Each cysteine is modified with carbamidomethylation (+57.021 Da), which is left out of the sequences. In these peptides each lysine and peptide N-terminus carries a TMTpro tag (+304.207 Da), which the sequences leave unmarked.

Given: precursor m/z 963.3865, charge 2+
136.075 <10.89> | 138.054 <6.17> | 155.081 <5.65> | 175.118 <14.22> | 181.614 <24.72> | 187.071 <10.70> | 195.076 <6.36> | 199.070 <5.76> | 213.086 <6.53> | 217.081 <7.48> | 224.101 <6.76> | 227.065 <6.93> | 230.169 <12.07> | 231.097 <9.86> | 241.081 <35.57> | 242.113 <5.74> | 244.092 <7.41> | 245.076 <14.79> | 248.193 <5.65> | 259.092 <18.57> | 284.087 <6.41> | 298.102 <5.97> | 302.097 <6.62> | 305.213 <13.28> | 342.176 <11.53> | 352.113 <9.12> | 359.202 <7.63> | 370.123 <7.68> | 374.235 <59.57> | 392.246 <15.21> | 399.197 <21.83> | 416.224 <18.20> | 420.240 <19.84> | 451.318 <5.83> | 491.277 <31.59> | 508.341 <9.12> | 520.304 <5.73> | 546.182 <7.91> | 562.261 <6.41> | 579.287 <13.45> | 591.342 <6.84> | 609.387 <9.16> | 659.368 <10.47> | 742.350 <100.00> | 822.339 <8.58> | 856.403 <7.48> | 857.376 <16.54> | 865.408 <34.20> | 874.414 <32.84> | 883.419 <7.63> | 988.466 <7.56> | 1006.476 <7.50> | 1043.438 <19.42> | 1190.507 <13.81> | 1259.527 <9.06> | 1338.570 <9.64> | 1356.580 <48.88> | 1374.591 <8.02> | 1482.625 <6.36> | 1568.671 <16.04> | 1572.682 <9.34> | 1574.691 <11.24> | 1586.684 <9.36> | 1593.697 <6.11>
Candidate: S(ph)PS(ph)FGEDYYGPSR
Confidence: 0.99
Competing matches: none found
Explained intensity: 38%; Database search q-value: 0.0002; Protein match: Dual specificity protein kinase CLK3 (CLK3, P49761); Species: Homo sapiens; Observed mass: 1924.758 Da; Order taken from the database: S1-S3, G5-E6, P11-S12
Explained peaks: {"742.350": "y6", "1356.580": "y12-H3PO4", "399.197": "y4-NH3", "1043.438": "y9", "416.224": "y4", "857.376": "y7", "175.118": "y1", "1190.507": "y10", "579.287": "y5", "305.213": "intact tag", "342.176": "y3-NH3", "136.075": "immonium Y", "1259.527": "y11-H3PO4", "359.202": "y3", "224.101": "int GPS-H2O", "302.097": "int GED", "284.087": "int GED-H2O", "562.261": "y5-NH3", "242.113": "int GPS"}

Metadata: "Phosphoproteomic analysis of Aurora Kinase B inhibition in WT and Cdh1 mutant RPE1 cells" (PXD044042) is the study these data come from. Derived from Homo sapiens. Sample conditions: strain: RPE1; material: cells; tmt mix: wild type and Cdh1 mutant, barasertib and untreated. The sample was digested using trypsin. Spectra from Orbitrap Eclipse, fragmentation method HCD.